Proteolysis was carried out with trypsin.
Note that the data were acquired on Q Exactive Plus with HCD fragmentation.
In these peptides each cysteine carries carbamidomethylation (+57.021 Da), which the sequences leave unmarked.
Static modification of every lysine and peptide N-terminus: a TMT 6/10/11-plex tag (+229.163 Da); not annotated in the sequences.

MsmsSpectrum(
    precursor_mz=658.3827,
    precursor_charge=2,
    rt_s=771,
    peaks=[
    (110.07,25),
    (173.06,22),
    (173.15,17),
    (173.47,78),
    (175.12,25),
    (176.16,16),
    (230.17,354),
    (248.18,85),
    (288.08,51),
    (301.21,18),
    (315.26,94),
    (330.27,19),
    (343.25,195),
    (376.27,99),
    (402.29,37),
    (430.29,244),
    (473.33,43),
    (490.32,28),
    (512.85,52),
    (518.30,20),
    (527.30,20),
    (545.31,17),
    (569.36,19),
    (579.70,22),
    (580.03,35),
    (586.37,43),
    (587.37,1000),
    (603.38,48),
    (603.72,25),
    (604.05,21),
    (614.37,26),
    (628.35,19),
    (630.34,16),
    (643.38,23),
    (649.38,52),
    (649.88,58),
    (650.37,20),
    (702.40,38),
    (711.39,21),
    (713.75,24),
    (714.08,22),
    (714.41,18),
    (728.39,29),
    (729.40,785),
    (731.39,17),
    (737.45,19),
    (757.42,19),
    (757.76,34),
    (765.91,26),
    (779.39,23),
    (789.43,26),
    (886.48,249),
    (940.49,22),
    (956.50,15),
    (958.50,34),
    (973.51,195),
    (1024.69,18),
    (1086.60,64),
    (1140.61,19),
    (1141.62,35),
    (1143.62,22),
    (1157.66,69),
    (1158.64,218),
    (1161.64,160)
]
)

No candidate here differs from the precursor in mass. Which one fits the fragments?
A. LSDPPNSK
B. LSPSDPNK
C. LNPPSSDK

Select B (LSPSDPNK).

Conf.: very strong, 99%
Peak identities: y3 (587.37), b5 (729.40), whole tag (230.17), y6 (886.48), b2 (430.29), b1 (343.25), y7 (973.51), y1 (376.27), a1 (315.26), a4 (586.37), y4 (702.40), a2 (402.29), y2 (490.32), y5 (789.43), b4 (614.37), b7 (940.49), b5-H2O (711.39)